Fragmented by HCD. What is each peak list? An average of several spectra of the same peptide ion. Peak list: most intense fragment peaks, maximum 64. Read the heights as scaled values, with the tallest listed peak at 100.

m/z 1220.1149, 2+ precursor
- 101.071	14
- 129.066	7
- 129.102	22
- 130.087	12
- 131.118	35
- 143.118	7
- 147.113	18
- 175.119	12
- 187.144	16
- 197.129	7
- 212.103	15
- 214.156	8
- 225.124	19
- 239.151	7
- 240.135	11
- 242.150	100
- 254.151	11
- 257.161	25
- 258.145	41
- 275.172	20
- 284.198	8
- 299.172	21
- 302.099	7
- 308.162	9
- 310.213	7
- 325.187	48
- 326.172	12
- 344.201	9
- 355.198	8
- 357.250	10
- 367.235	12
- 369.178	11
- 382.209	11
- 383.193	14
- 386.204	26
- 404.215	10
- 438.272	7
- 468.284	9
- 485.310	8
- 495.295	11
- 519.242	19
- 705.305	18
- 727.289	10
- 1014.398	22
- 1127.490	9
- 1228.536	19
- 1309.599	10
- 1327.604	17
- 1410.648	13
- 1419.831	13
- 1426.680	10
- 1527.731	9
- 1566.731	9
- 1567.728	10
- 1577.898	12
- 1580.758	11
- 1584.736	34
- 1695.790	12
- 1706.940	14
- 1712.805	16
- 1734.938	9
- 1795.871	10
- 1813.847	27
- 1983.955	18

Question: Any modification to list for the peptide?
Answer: Yes. The peptide carries the following: a sodium ion in place of a proton on E17.

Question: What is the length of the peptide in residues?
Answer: Residue count: 23.

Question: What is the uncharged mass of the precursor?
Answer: Taking the proton mass 1.00728 off the m/z and then multiplying by 2 gives 2438.215 Da.

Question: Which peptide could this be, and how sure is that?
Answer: LQTLGLTQGTVVTISAEGEDEQK, carrying a sodium ion in place of a proton (+21.982 Da) at an undetermined site 99%

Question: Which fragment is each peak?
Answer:
| m/z | ion |
|---|---|
| 101.07 | immonium Q |
| 129.10 | y1-H2O |
| 130.09 | y1-NH3 |
| 147.11 | y1 |
| 214.16 | a2 |
| 225.12 | b2-NH3 |
| 242.15 | b2 |
| 257.16 | y2-H2O |
| 258.15 | y2-NH3 |
| 275.17 | y2 |
| 284.20 | int LGL |
| 302.10 | int GED |
| 325.19 | b3-H2O |
| 326.17 | b3-NH3 |
| 386.20 | y3-H2O |
| 404.22 | y3 |
| 438.27 | b4-H2O |
| 495.30 | b5-H2O |
| 519.24 | y4 |
| 705.31 | y6 |
| 1014.40 | y9 |
| 1127.49 | y10 |
| 1228.54 | y11 |
| 1309.60 | y12-H2O |
| 1327.60 | y12 |
| 1426.68 | y13 |
| 1527.73 | y14 |
| 1566.73 | y15-H2O |
| 1567.73 | y15-NH3 |
| 1584.74 | y15 |
| 1695.79 | y16-NH3 |
| 1706.94 | a17 |
| 1712.81 | y16 |
| 1734.94 | b17 |
| 1813.85 | y17 |
| 1983.96 | y19 |

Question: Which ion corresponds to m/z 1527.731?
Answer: m/z 1527.731: y14, the last 14 residues (TVVTISAEGEDEQK), charge 1+.

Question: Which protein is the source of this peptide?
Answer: Phosphocarrier protein HPr (ptsH, P0AA04), residues 50 to 72.

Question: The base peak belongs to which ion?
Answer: m/z 242.150 is labelled b2, which refers to the first 2 residues (LQ), charge 1+.

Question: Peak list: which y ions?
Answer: y1, y2, y3, y4, y6, y9, y10, y11, y12, y13, y14, y15, y16, y17 and y19.